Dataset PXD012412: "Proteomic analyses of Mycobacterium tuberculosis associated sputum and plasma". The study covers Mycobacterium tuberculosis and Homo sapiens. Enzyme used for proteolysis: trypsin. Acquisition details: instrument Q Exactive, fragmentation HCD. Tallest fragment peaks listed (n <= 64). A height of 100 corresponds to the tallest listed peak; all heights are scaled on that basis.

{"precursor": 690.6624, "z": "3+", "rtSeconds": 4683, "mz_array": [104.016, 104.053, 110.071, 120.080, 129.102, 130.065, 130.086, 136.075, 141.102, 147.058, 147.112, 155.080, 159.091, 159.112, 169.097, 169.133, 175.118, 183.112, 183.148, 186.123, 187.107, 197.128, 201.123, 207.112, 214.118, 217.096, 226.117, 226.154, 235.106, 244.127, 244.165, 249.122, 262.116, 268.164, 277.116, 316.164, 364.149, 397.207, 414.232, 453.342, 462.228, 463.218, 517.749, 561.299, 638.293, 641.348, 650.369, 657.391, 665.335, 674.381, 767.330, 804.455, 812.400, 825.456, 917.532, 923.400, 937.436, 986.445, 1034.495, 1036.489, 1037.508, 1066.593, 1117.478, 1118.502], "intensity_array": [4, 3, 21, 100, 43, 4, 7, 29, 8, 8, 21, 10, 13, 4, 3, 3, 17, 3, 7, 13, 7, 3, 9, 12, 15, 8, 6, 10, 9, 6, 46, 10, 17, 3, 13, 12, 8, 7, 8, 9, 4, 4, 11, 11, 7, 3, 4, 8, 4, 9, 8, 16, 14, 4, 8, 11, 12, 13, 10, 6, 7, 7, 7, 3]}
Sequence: NPSGHCLVDLPGLEGC(pam)YPK (confidence 0.40)
Observed mass: 2068.965 Da
Ion assignments: {"110.07": "imm(H)", "129.10": "y1-H2O+", "130.09": "y1-NH3+", "136.08": "imm(Y)", "147.11": "y1+", "226.15": "y2-H2O+", "244.17": "y2+", "268.16": "internal-LPG", "397.21": "internal-PGLE", "517.75": "y9++", "638.29": "y5+", "767.33": "y6+", "923.40": "b9+", "937.44": "y8+", "1034.50": "y9+", "1036.49": "b10+"}